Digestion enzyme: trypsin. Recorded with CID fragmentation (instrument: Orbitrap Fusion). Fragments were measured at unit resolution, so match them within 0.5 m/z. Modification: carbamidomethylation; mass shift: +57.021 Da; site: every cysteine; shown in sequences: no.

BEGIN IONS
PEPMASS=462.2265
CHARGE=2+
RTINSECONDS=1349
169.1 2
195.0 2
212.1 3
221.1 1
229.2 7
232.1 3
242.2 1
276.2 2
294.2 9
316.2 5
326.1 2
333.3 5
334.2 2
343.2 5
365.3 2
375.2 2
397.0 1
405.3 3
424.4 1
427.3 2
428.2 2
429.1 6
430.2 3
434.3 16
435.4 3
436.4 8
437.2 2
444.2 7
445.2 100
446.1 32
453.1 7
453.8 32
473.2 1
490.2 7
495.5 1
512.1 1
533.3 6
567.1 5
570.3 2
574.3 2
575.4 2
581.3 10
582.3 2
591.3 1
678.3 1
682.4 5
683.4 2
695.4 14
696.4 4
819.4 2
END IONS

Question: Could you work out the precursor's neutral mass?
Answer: The calculation (m/z − 1.00728) × 2 returns 922.438 Da.

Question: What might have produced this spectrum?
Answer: NNNFTTGR - confident

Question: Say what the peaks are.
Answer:
* 434.3 = y4
* 695.4 = y6
* 581.3 = y5
* 229.2 = b2
* 490.2 = b4
* 316.2 = y3-NH3
* 343.2 = b3
* 333.3 = y3
* 696.4 = y6 13C
* 405.3 = y7 2+
* 232.1 = y2
* 212.1 = b2-NH3
* 435.4 = y4 13C
* 582.3 = y5 13C
* 591.3 = b5

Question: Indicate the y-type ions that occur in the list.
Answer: y2, y3, y4, y5, y6 and y7.

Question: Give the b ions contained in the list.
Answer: b2, b3, b4 and b5.

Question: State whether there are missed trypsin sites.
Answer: Count: 0.